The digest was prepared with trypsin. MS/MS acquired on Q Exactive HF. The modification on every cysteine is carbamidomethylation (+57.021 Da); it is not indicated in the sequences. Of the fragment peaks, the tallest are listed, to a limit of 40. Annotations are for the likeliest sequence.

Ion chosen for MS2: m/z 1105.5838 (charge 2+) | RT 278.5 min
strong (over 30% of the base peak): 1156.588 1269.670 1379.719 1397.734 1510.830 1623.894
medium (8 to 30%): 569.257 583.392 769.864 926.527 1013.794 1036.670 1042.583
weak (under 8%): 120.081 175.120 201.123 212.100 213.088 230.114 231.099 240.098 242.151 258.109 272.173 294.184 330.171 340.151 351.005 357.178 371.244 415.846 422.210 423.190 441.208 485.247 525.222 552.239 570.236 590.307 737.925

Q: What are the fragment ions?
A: 175.120 [y1 +R], 272.173 [y2 +P], 371.244 [y3 +V], 583.392 [y5 +LV], 926.527 [y8 +EVD], 1156.588 [y10 +DD], 1269.670 [y11 +L], 1397.734 [y12 +Q], 1510.830 [y13 +L], 1623.894 [y14 +L], 258.109 [b2 +QE], 357.178 [b3 +V], 1379.719 [y12-H2O], 240.098 [b2-H2O], 340.151 [b3-NH3], 569.257 [b5-H2O], 570.236 [b5-NH3], 230.114 [a2], 201.123 [internal VT], 213.088 [internal TE-H2O], 231.099 [internal TE], 242.151 [internal LQ]

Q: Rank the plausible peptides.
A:
1. QEVTELLQLDDEVDLVVPR (very strong, 99%)

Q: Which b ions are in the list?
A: b2 and b3.

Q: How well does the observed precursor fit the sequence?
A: The m/z calculates to 1105.5812, so the error is +2.4 ppm.

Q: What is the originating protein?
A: glutamate-5-semialdehyde dehydrogenase (BN1205_017830, B9PHW6, Toxoplasma gondii), residues 232 to 250.